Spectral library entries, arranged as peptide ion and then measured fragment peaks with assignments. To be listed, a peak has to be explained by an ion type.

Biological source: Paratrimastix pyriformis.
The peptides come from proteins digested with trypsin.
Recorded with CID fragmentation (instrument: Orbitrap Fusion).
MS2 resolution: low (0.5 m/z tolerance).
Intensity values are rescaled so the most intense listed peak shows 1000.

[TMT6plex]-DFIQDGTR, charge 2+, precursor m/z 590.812
175.17; 47 y(1)
315.23; 20 y(3)-18
333.24; 792 y(3)
345.27; 101 b(1) or y(6)(2+)
431.18; 27 y(4)-17
464.32; 21 a(2)
492.26; 76 b(2)
576.12; 41 y(5)
581.79; 202 precursor-18(2+)
605.27; 93 b(3)
689.31; 28 y(6)
705.39; 48 a(4)
733.32; 103 b(4)
836.47; 106 y(7)
848.40; 1000 b(5)
905.39; 38 b(6)
1006.41; 47 b(7)
Conf.: 99%

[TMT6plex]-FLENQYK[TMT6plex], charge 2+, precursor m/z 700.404
349.34; 183 a(1)
376.30; 330 y(1)
377.26; 538 b(1)
462.30; 75 a(2)
490.34; 231 b(2)
539.30; 403 y(2)
591.35; 49 a(3)
619.27; 635 b(3)
620.47; 67 b(3) isotope
667.48; 169 y(3)
691.71; 1000 precursor-18(2+)
733.37; 153 b(4)
764.42; 69 y(4)-17
781.47; 524 y(4)
833.40; 76 a(5)
861.52; 319 b(5)
892.41; 86 y(5)-18
910.53; 409 y(5)
996.56; 60 a(6)
1023.56; 573 y(6)
Conf.: 99%

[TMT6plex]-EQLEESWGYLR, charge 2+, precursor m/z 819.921
331.33; 175 a(1)
359.17; 208 b(1)
487.28; 447 b(2)
508.29; 204 y(4)
600.46; 250 b(3)
694.25; 243 y(5)
729.45; 736 b(4)
781.43; 1000 y(6)
811.08; 935 precursor-18(2+)
858.43; 819 b(5)
910.42; 673 y(7)
927.50; 171 b(6)-18
945.53; 362 b(6)
1039.45; 256 y(8)
1103.62; 165 a(7)
1113.55; 145 b(7)-18
1131.50; 184 b(7)
1152.61; 306 y(9)
1188.65; 504 b(8)
1262.65; 157 y(10)-18
1280.77; 443 y(10)
1351.76; 360 b(9)
1464.77; 318 b(10)
Conf.: 99%

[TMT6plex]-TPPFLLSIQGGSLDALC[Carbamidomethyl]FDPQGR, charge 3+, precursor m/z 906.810
331.26; 334 b(1)
457.29; 1000 y(4)
458.26; 178 y(4) isotope
493.47; 202 b(7)(2+)
572.25; 508 y(5)
642.38; 231 b(10)(2+)
670.81; 212 b(11)(2+)
672.34; 274 b(4)
714.47; 170 b(12)(2+)
719.32; 295 y(6)
720.26; 149 y(6) isotope
761.90; 344 b(13)-18(2+)
855.02; 202 b(15)-18(2+)
864.13; 546 b(15)(2+)
879.38; 991 y(7)
880.45; 666 y(7) isotope
898.44; 476 b(6)
899.55; 151 b(6) isotope
920.88; 632 b(16)(2+)
992.43; 286 y(8)
993.41; 132 y(8) isotope
1098.76; 316 b(8)
1099.71; 245 b(8) isotope
1178.57; 293 y(10)
1180.19; 129 b(20)(2+)
1226.86; 366 b(9)
1227.90; 207 b(9) isotope
Conf.: 99%